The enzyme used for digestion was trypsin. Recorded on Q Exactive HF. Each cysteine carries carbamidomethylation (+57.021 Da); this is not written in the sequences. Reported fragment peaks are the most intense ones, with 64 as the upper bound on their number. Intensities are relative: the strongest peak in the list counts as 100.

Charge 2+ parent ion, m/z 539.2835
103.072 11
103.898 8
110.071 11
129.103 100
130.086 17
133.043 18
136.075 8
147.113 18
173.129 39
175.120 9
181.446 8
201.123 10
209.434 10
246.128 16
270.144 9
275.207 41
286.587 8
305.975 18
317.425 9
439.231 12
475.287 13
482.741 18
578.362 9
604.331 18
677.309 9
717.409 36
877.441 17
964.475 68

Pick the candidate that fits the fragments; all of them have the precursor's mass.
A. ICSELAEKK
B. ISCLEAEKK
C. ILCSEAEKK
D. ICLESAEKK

Pick B, ISCLEAEKK. How many b and y ions does each candidate match? 6 for A, 9 for B, 6 for C and 5 for D.

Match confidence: very high, 99%
Explained peaks:
m/z 147.113: y1
m/z 275.207: y2
m/z 475.287: y4
m/z 604.331: y5
m/z 717.409: y6
m/z 877.441: y7
m/z 964.475: y8
m/z 482.741: y8^2
m/z 201.123: b2
m/z 129.103: y1-18
m/z 130.086: y1-17
m/z 173.129: a2
m/z 133.043: immonium C(cam)